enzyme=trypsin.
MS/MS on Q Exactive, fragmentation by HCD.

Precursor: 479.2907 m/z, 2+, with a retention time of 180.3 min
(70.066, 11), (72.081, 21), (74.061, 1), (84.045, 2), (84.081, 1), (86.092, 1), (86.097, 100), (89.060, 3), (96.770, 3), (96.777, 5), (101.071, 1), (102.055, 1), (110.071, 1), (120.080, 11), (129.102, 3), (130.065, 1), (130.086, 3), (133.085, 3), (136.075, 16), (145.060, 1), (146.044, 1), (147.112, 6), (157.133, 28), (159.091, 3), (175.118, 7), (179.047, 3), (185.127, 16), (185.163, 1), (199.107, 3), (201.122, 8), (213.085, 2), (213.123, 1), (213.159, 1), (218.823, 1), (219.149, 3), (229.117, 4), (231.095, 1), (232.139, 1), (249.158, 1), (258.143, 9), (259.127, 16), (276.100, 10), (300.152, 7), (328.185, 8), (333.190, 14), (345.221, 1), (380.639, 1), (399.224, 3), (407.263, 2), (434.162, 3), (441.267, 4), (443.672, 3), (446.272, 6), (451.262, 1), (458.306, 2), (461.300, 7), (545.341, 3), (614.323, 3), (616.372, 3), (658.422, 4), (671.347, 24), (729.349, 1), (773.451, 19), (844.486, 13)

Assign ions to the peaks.
86.097 -> immonium L/I | 157.133 -> a2 | 72.081 -> immonium V | 773.451 -> y6 | 185.127 -> b2 | 333.190 -> y2 | 844.486 -> y7 | 328.185 -> internal-DLV | 201.122 -> internal-DL-28 | 300.152 -> b3 | 446.272 -> y3 | 147.112 -> y1 | 441.267 -> internal-DLVL | 658.422 -> y5 | 229.117 -> internal-DL | 129.102 -> y1-18 | 159.091 -> immonium W | 545.341 -> y4 | 130.086 -> y1-17 | 399.224 -> internal-ADLV | 84.081 -> immonium K-17 | 213.159 -> internal-LV | 185.163 -> internal-LV-28

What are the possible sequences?
LADLVLWK (prob. 99%)

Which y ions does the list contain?
y1, y2, y3, y4, y5, y6 and y7.

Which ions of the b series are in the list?
b2 and b3.

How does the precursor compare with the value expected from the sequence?
A theoretical m/z of 479.2920 puts the error at -2.8 ppm.